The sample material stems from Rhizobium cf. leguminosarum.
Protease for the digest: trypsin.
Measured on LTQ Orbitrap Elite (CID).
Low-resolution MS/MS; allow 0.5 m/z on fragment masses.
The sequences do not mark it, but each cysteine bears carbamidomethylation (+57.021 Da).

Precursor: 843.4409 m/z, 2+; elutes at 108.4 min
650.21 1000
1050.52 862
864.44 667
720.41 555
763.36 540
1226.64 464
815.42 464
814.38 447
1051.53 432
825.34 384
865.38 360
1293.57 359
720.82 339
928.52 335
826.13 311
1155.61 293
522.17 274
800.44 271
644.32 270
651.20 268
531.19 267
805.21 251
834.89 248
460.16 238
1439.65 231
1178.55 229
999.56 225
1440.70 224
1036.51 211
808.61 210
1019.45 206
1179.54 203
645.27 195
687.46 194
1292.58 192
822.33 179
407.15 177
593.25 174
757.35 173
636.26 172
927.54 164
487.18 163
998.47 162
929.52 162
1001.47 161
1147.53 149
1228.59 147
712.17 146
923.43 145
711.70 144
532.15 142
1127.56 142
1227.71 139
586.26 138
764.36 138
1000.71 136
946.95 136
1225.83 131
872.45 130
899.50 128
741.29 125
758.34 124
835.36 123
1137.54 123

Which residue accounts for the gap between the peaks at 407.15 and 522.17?
The residue matching the gap of 115.02 is aspartate (D), residue mass 115.03.

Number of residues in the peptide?
14 amino acid residues.

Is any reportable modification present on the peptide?
The answer is no.

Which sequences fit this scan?
FVFNQWTLGADFLK
Confidence: 99%

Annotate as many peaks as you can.
y6 (650.21) | y9 (1050.52) | y8 (864.44) | y12++ (720.41) | y7 (763.36) | y9 13C (1051.53) | y8 13C (865.38) | y4 (522.17) | y6 13C (651.20) | b6-NH3 (805.21) | y12 (1439.65) | y10 (1178.55) | y12 13C (1440.70) | b8 (1036.51) | b8-NH3 (1019.45) | y10 13C (1179.54) | y11 (1292.58) | b6 (822.33) | y3 (407.15) | y5 (593.25) | b5 (636.26) | b10-NH3 (1147.53) | b7 (923.43) | y7 13C (764.36)

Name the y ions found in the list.
y3, y4, y5, y6, y7, y8, y9, y10, y11 and y12.

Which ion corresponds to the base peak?
m/z 650.21 corresponds to y6, i.e. the last 6 residues (GADFLK), charge 1+.